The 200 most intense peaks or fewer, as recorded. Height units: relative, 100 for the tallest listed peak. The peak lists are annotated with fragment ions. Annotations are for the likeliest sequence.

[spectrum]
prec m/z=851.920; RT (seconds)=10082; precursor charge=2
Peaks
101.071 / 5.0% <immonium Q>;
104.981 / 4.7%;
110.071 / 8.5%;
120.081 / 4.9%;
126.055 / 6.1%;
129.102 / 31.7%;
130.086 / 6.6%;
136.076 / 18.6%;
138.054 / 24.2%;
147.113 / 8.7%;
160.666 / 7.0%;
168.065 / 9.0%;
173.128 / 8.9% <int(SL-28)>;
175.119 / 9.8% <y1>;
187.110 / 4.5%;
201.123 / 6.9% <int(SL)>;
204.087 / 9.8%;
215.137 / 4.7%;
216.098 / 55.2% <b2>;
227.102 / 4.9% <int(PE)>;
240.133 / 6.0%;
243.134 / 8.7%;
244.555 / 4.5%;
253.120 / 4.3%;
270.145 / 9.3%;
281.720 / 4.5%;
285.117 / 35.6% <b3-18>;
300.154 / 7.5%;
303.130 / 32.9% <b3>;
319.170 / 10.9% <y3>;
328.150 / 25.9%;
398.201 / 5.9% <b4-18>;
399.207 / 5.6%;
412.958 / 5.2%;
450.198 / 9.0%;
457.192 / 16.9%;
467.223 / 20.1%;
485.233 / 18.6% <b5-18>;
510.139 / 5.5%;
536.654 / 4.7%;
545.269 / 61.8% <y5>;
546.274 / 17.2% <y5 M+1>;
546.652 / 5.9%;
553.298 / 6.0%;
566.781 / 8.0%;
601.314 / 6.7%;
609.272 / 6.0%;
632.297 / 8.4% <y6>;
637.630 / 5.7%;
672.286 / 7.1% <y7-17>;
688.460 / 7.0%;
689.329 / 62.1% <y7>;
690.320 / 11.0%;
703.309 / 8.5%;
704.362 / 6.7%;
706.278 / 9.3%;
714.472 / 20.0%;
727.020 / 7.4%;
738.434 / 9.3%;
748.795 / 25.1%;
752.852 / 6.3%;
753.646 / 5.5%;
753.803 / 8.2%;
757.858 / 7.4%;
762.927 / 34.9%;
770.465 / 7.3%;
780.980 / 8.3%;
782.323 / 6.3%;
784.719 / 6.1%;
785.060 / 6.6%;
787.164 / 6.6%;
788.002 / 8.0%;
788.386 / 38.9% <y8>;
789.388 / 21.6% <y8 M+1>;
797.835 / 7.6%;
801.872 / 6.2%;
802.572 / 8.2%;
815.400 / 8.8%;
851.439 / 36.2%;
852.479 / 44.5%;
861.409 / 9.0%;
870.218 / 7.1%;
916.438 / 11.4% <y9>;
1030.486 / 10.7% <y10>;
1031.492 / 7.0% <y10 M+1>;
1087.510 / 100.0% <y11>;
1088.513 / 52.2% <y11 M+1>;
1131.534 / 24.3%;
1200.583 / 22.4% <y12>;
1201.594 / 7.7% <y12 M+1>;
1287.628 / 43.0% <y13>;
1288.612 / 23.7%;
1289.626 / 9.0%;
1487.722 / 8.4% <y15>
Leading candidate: SQSLSIGNQVGSPESGR - 99%
Modifications: none | Chemical formula: C68H115N23O28 | Explained intensity: 48% | Protein's organism: Homo sapiens | Precursor neutral mass: 1701.825 Da

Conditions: Organism of origin: Homo sapiens. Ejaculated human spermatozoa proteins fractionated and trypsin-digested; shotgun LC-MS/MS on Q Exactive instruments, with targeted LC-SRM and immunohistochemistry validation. The sample: material: ejaculated spermatozoa. Spectra were acquired by HCD fragmentation.